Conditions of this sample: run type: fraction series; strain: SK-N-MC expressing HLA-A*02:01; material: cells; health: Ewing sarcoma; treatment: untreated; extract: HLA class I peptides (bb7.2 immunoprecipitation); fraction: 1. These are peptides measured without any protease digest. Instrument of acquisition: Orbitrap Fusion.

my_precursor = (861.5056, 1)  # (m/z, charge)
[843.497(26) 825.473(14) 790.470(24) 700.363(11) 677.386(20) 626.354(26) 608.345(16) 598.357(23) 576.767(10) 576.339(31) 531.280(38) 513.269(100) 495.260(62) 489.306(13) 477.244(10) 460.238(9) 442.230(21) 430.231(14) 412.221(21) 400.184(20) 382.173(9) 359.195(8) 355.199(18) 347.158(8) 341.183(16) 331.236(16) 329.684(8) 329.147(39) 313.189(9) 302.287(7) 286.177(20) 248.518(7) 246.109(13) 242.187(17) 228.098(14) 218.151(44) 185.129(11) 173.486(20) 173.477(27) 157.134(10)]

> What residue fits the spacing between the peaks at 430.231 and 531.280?
Subtraction gives 101.049, which matches the residue mass of threonine (T) (101.048).

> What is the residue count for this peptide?
A total of 9 residues.

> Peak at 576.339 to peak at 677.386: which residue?
Gap: 101.047 | Match: threonine (T) | Residue mass: 101.048

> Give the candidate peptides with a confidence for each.
ALTSGTIKA, 99%

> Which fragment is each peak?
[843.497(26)[precursor-H2O] 825.473(14)[unknown] 790.470(24)[y8] 700.363(11)[unknown] 677.386(20)[y7] 626.354(26)[b7-H2O] 608.345(16)[unknown] 598.357(23)[unknown] 576.767(10)[unknown] 576.339(31)[y6] 531.280(38)[b6] 513.269(100)[b6-H2O] 495.260(62)[unknown] 489.306(13)[y5] 477.244(10)[unknown] 460.238(9)[unknown] 442.230(21)[unknown] 430.231(14)[b5] 412.221(21)[b5-H2O] 400.184(20)[unknown] 382.173(9)[unknown] 359.195(8)[internal LTSG] 355.199(18)[b4-H2O] 347.158(8)[internal TSGT] 341.183(16)[unknown] 331.236(16)[y3] 329.684(8)[unknown] 329.147(39)[unknown] 313.189(9)[unknown] 302.287(7)[unknown] 286.177(20)[b3] 248.518(7)[unknown] 246.109(13)[internal TSG] 242.187(17)[internal IK] 228.098(14)[internal TSG-H2O] 218.151(44)[y2] 185.129(11)[b2] 173.486(20)[unknown] 173.477(27)[unknown] 157.134(10)[a2]]